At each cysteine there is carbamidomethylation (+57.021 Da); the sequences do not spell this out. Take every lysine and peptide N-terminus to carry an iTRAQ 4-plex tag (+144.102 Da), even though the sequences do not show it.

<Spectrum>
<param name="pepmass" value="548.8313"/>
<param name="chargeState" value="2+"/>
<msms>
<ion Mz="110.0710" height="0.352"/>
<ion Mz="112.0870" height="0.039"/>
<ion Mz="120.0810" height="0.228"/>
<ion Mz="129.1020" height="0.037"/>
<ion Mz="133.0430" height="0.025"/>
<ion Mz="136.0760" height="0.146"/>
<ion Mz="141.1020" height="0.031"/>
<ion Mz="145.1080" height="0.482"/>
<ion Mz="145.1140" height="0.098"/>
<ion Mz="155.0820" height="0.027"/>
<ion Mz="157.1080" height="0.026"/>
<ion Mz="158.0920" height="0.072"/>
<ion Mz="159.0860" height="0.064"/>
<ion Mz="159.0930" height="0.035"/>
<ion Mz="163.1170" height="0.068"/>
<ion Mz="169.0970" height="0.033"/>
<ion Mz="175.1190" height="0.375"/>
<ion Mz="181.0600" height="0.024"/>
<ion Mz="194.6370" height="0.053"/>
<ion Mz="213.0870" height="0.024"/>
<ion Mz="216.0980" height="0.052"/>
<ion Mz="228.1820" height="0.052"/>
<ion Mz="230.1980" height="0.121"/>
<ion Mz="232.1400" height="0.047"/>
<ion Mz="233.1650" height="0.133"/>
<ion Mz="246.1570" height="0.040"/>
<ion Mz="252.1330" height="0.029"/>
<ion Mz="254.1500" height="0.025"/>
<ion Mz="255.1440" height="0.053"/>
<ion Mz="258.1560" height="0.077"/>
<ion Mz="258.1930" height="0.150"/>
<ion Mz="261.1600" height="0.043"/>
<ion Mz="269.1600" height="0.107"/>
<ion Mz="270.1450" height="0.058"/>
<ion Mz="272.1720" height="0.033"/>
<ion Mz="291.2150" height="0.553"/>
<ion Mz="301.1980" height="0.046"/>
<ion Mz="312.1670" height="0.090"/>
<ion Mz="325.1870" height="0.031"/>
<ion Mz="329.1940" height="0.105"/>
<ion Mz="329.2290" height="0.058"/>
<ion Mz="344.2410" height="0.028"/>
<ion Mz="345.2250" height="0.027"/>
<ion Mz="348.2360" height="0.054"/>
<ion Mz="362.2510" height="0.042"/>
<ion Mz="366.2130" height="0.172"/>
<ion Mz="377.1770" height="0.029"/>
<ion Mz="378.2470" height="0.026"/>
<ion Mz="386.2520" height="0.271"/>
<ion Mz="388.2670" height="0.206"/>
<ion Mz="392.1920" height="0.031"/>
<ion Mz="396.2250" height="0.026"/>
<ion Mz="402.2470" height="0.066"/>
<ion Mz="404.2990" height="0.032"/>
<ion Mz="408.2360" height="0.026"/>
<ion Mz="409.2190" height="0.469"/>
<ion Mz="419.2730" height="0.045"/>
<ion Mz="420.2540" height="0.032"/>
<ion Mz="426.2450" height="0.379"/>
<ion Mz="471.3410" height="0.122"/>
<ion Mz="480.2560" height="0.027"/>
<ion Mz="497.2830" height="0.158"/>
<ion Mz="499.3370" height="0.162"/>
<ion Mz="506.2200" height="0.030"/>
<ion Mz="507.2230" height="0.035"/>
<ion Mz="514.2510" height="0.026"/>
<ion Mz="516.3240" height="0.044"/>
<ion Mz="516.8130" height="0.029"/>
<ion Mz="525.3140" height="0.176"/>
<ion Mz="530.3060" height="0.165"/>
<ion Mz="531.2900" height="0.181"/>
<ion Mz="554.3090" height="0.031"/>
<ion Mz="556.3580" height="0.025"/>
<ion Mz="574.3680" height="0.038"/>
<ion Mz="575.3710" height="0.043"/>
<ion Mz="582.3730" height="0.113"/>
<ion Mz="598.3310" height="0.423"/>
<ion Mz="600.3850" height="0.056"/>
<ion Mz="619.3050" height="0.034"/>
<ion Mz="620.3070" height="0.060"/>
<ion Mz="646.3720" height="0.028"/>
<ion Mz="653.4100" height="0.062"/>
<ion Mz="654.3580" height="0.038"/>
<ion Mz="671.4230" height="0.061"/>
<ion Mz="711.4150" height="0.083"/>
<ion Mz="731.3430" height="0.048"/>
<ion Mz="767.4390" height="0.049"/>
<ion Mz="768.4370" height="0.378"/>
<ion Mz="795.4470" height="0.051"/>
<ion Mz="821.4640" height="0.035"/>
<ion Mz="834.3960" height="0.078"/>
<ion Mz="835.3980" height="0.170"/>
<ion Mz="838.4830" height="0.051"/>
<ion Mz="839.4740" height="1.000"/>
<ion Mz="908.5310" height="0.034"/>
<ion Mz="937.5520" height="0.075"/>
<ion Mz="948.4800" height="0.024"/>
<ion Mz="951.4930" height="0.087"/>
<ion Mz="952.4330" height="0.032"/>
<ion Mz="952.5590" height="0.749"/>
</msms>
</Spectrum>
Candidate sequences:
* IQIYSGK (prob. 95%)
Calculated monoisotopic mass: 1095.6532 Da; Share of listed intensity explained: 32%; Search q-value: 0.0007; Neutral mass: 1095.648 Da
Annotated peaks: imm. Y (136.08), intact tag (145.11), a1 (230.20), b1 (258.19), y1 (291.22), y2 (348.24), b2 (386.25), a3 (471.34), b3 (499.34), y4 (598.33), y5 (711.42), y6-H2O (821.46), y6 (839.47)

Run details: Taxon: Mus musculus. Sample details: material: sperm; itraq mix: Cmtm4 knockout and wild type. The digestion used trypsin. Data acquired on Q Exactive.